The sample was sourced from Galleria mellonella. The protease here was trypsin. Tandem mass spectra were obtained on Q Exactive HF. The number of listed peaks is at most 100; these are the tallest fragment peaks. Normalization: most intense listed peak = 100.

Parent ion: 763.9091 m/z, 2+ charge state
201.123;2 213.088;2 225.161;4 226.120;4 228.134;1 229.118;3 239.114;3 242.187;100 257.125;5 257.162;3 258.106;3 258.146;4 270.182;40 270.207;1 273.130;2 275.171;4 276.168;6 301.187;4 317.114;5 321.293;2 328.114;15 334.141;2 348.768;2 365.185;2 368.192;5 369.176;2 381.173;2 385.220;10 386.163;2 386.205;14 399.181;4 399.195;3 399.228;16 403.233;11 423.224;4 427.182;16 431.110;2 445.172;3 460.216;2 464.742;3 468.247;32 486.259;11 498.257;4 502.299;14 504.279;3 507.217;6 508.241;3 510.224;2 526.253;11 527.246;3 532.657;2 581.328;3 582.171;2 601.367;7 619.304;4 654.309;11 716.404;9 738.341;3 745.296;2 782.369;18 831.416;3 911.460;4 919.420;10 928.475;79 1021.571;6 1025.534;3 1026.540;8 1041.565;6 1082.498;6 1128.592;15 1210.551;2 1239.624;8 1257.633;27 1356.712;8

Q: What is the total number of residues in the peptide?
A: Residue count: 13.

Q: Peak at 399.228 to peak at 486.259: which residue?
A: Between the peaks lies a gap of 87.031, matching serine (S), for which the residue mass is 87.032.

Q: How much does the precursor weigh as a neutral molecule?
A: Mass (neutral) 1525.804 Da, computed as (m/z − 1.00728) × 2.

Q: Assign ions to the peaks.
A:
275.171: y2
403.233: y3
502.299: y4
601.367: y5
716.404: y6
831.416: y7
928.475: y8
464.742: y8 2+
1041.565: y9
1128.592: y10
1257.633: y11
1356.712: y12
270.182: b2
399.228: b3
486.259: b4
1025.534: b9
257.162: y2-H2O
258.146: y2-NH3
385.220: y3-H2O
386.205: y3-NH3
911.460: y8-NH3
1239.624: y11-H2O
468.247: b4-H2O
581.328: b5-H2O
242.187: a2
201.123: internal SL
213.088: internal PD
228.134: internal VQ
229.118: internal VE
257.125: internal QQ
328.114: internal PDD
427.182: internal PDDV
526.253: internal PDDVV
654.309: internal PDDVVQ

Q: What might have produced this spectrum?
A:
1) [+57.0215]-LVESLPDDVVQQK 85%

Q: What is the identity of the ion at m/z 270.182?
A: The signal at m/z 270.182 is annotated b2: the first 2 residues (LV), charge 1+.

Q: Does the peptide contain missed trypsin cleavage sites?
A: No missed cleavages.

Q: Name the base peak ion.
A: The signal at m/z 242.187 corresponds to a2, namely the first 2 residues (LV), charge 1+, minus CO.